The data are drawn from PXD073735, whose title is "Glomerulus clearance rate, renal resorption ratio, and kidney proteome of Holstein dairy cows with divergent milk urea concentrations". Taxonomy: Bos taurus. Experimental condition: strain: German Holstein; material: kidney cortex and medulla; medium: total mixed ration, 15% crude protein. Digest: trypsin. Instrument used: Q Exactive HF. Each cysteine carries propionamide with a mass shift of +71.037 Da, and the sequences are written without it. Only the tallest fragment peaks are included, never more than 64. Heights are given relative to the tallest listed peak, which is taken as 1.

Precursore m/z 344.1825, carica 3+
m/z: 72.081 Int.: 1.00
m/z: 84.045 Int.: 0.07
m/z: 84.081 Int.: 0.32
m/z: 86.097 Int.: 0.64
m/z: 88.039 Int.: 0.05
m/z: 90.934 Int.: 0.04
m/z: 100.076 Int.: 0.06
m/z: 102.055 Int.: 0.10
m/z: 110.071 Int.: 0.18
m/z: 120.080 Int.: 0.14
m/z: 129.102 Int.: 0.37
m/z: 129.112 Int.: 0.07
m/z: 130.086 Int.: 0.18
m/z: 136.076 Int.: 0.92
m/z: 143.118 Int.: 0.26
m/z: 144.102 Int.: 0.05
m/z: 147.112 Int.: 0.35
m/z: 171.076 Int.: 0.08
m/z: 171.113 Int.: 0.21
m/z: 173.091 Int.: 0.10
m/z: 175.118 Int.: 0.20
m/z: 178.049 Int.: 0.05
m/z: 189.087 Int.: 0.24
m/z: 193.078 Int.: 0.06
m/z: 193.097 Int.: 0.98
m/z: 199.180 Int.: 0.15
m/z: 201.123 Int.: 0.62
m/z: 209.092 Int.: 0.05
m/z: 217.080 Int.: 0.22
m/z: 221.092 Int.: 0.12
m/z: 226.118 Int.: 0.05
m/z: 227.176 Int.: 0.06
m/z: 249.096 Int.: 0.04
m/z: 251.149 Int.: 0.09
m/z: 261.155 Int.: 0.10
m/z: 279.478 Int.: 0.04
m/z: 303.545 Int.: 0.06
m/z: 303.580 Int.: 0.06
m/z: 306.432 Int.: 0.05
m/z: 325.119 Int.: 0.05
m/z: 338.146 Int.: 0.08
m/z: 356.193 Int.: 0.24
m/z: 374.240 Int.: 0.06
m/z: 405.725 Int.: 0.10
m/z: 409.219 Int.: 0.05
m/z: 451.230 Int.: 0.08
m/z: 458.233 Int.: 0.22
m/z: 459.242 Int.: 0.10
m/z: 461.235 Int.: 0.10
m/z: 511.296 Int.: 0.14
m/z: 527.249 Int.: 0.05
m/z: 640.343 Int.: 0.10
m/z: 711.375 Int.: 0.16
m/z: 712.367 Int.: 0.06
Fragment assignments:
147.112: y1 +K
261.155: y2 +N
374.240: y3 +L
511.296: y4 +H
640.343: y5 +E
711.375: y6 +A
356.193: y6++
405.725: y7++ +V
221.092: b2 +GY
129.102: y1-H2O
130.086: y1-NH3
193.097: a2
143.118: internal-VA-CO
171.113: internal-VA
251.149: internal-HL
338.146: internal-AEH
451.230: internal-AEHL
72.081: immonium V
84.045: immonium E-H2O
84.081: immonium K-NH3
86.097: immonium L/I
102.055: immonium E
110.071: immonium H
136.076: immonium Y
Match: GYVAEHLNK (high)
PTMs: none | Chemical formula: C46H71N13O14 | Backbone bonds with an ion: 7 of 8 | Precursor neutral mass: 1029.526 Da